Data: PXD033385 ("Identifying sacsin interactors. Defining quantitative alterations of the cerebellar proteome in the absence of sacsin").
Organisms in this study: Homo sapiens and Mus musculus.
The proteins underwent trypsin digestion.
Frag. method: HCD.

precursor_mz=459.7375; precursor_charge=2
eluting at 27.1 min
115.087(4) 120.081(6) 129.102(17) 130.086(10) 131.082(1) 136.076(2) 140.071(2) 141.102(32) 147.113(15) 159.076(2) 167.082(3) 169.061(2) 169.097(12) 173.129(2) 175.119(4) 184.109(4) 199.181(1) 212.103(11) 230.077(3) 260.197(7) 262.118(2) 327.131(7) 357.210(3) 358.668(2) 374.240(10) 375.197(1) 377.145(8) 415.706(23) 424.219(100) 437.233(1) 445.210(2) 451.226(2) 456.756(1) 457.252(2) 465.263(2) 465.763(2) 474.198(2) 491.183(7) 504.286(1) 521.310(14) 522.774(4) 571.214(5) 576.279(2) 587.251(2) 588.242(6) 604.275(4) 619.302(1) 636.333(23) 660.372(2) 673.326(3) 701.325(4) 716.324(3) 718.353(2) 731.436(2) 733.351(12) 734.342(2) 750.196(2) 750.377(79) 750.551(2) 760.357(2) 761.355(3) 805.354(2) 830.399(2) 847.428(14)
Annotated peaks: imm(F) at 120.081 | y(1)-H2O at 129.102 | y(1)-NH3 at 130.086 | a(2) at 141.102 | y(1) at 147.113 | b(2) at 169.097 | int. PN-CO at 184.109 | int. PN at 212.103 | int. ND at 230.077 | y(2) at 260.197 | int. FN at 262.118 | int. PND at 327.131 | y(3)-NH3 at 357.210 | y(3) at 374.240 | int. NDF at 377.145 | y(7)-NH3++ at 415.706 | y(7)++ at 424.219 | precursor-NH3++ at 451.226 | int. PNDF at 474.198 | y(4)-NH3 at 504.286 | y(4) at 521.310 | int. PNDFN at 588.242 | y(5)-NH3 at 619.302 | y(5) at 636.333 | int. PNDFNL at 701.325 | y(6)-NH3 at 733.351 | y(6) at 750.377 | y(7)-NH3 at 830.399 | y(7) at 847.428
Putative peptide: APNDFNLK
Confidence in the match: very strong, 99%
PTMs: none
Chemical formula: C41H63N11O13
Mass error: -0.3 ppm
Explained intensity: 83%
Cleavages seen: 7 of 7
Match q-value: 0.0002
Stretches of unproven order: none